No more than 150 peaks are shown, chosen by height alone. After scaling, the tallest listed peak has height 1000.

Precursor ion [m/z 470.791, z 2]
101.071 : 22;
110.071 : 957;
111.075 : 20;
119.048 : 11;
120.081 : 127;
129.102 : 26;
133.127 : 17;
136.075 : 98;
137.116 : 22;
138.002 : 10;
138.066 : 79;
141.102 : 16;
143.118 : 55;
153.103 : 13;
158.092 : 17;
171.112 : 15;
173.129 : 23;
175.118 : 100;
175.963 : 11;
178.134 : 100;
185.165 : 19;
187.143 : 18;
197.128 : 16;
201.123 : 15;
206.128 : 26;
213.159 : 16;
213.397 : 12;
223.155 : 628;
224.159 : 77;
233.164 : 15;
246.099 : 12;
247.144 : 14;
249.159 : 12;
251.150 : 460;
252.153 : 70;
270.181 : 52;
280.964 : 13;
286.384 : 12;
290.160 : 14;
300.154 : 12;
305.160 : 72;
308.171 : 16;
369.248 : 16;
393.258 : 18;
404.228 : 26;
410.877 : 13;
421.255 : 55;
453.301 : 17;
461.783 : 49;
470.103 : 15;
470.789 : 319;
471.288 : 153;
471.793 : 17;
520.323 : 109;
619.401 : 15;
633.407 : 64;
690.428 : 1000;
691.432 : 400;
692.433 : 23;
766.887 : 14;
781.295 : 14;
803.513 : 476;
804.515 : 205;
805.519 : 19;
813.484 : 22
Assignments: y1 +R = 175.118 | y5 = 633.407 | y6 +G = 690.428 | y7 +L = 803.513 | b2 +HL = 251.150 | b3 +G = 308.171 | b4 +L = 421.255 | b5 +V = 520.323 | y1-NH3 = 158.092 | y2-NH3 = 305.160 | y3-NH3 = 404.228 | b3-H2O = 290.160 | a2 = 223.155 | a4 = 393.258 | p-H2O++ = 461.783 | p++ = 470.789 | internal-LG-CO = 143.118 | internal-LG = 171.112 | internal-LV-CO = 185.165 | internal-LV = 213.159 | internal-VF = 247.144 | internal-GLV = 270.181 | internal-GLVV = 369.248 | immonium H = 110.071 | immonium F = 120.081 | immonium H isotope = 111.075 | a2 isotope = 224.159 | b2 isotope = 252.153 | p++ isotope = 471.288 | p++ 2nd isotope = 471.793 | y6 isotope = 691.432 | y6 2nd isotope = 692.433 | y7 isotope = 804.515 | y7 2nd isotope = 805.519
Proposed peptide: HLGLVVFR
Reliability: high, 99%
PTMs: none
Chemical formula: C45H73N13O9
Intensity explained: 89%
Protein match: Histidine decarboxylase (HDC, P19113)
Protein positions: 405-412
Observed mass: 939.567 Da
Residues the ladder does not order: V6-F7

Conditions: organism=Homo sapiens. Experimental condition: extract: diGly (K-epsilon-GG) ubiquitin remnant enrichment; method: triplex SILAC (light/medium/heavy), basic reversed-phase fractionation, Q Exactive; silac mix: light lenalidomide 1 uM, medium lenalidomide 0.1 uM, heavy DMSO; fraction: 1. Digestion of the proteins employed trypsin. Precursor fragmentation: HCD.